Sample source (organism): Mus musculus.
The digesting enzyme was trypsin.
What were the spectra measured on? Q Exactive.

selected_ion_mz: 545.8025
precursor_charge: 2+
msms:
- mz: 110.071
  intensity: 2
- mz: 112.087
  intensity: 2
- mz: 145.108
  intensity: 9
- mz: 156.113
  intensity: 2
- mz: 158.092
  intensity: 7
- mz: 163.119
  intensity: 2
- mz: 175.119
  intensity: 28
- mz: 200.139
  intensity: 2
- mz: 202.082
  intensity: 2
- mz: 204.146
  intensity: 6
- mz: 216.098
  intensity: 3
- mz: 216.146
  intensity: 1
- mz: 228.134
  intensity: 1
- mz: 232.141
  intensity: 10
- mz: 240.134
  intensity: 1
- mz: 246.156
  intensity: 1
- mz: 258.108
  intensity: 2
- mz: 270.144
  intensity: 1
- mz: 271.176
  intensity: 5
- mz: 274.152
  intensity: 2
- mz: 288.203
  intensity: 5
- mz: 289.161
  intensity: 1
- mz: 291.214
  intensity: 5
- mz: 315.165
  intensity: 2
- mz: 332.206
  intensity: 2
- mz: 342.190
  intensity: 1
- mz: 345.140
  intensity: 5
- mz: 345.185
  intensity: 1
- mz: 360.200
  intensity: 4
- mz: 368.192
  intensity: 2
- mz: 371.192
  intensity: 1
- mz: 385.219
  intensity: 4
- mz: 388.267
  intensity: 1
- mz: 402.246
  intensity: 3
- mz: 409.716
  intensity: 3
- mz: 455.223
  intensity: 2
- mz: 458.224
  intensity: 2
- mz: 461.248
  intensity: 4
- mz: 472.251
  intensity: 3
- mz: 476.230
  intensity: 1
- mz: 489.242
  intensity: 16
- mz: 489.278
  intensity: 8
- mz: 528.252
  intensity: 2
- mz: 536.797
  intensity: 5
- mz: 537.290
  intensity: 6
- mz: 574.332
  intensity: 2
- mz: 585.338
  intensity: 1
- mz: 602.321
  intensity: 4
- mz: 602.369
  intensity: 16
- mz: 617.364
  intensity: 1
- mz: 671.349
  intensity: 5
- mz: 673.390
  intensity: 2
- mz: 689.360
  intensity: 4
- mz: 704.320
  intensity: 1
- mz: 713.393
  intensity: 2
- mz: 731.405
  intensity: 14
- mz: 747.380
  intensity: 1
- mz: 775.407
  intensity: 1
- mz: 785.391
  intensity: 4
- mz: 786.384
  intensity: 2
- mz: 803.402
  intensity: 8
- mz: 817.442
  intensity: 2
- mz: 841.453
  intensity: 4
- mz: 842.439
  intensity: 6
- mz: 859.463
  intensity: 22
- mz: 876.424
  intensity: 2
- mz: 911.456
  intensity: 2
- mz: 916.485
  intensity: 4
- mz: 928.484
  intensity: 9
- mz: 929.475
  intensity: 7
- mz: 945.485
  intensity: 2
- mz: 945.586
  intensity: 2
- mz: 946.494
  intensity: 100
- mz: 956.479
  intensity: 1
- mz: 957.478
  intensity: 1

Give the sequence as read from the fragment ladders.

The precursor's neutral mass is 1089.590 Da, given m/z 545.8025 and charge 2+.

y-ion series, C-terminus onward, starting at 19.018 (water plus a proton):
y1 175.119: +156.101 = R
y2 288.203: +113.084 = L/I
y3 402.246: +114.043 = N
y4 489.278: +87.032 = S
y6 731.405: +242.127 = a gap, perhaps E + L/I
y7 859.463: +128.058 = Q
Between the last y ion and the whole peptide (MH+): 231.13 = S with the terminal +144.10

b ladder, starting at 1.007 for a proton, read from the N-terminus:
b1 232.141: +231.134 = S with the terminal +144.10
b2 360.200: +128.059 = Q
b3 489.242: +129.042 = E
b4 602.321: +113.079 = L/I
b5 689.360: +87.039 = S
b6 803.402: +114.042 = N
b7 916.485: +113.083 = L/I
From the last b ion to the whole peptide (MH+ - H2O): 156.10 = R

The matching peptide is (+144.10)-SQELSNLR; 1089.590 Da is its calculated mass. Caveat: nothing in these steps tells L from I.

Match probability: 99%
Matched peaks:
immonium R-NH3 112.087
tag ion 145.108
y1-NH3+ 158.092
y1+ 175.119
int. NL-CO 200.139
int. SN 202.082
a1+ 204.146
int. NL 228.134
b1+ 232.141
int. QE 258.108
y2-NH3+ 271.176
y2+ 288.203
int. LSN 315.165
a2+ 332.206
b2-H2O+ 342.190
b2+ 360.200
int. QEL 371.192
y3-NH3+ 385.219
y3+ 402.246
int. QELS 458.224
a3+ 461.248
y4-NH3+ 472.251
b3+ 489.242
y4+ 489.278
precursor-H2O++ 536.797
precursor-NH3++ 537.290
a4+ 574.332
y5-NH3+ 585.338
b4+ 602.321
b5-H2O+ 671.349
b5+ 689.360
y6-H2O+ 713.393
y6+ 731.405
a6+ 775.407
b6-H2O+ 785.391
b6+ 803.402
y7-H2O+ 841.453
y7-NH3+ 842.439
y7+ 859.463
b7+ 916.485